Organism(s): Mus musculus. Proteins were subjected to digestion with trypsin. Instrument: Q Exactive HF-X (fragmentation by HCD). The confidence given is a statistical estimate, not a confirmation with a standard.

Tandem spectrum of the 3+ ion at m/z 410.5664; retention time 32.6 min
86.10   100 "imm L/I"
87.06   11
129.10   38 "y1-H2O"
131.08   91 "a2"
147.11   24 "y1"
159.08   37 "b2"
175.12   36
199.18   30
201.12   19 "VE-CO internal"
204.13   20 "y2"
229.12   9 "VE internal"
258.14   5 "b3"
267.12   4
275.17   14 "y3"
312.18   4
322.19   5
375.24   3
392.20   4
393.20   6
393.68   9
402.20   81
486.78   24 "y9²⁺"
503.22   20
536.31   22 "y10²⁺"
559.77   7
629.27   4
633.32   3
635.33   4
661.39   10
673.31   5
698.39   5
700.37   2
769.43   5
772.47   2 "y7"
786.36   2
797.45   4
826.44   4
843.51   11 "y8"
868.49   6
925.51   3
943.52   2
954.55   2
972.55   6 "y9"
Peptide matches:
* SAVEAERLVAGK	very strong
PTMs: none
Elemental formula: C52H92N16O18
Bond coverage: 7 of 11
Organism: Mus musculus
Order taken from the database: S1-A2, E6-V9